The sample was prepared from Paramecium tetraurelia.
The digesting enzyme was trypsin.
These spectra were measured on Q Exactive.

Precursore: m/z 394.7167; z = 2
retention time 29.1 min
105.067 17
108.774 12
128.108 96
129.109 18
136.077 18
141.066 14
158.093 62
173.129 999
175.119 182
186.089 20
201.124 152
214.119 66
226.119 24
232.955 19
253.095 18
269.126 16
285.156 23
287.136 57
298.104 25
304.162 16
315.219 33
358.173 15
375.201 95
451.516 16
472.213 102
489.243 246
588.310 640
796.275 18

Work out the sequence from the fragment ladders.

From precursor m/z 394.7167 and charge 2+, the neutral mass comes to 787.419 Da.

We read the y series from the C-terminus, starting from water plus a proton (19.018):
y1 175.119: +156.101 = R
y2 304.162: +129.043 = E
y3 375.201: +71.039 = A
y4 489.243: +114.042 = N
y5 588.310: +99.067 = V
From the end of the y ladder to the whole peptide (MH+): 200.12 = possibly L/I + S, or T + V (order not shown)

Putting the steps together: (200.12 Da)VNAER. This is not a full sequence.

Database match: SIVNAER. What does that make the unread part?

SI accounts for the 200.12 gap (calc. 200.116).
Its calculated mass is 787.419 Da, and the precursor gives 787.419.

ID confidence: high, 99%
Matched peaks: a2 (173.129), y5 (588.310), y4 (489.243), y1 (175.119), b2 (201.124), y4-NH3 (472.213), y3 (375.201), int(VN) (214.119), y1-NH3 (158.093), y2-NH3 (287.136), int(VNA) (285.156), int(NA) (186.089), y2 (304.162), y3-NH3 (358.173)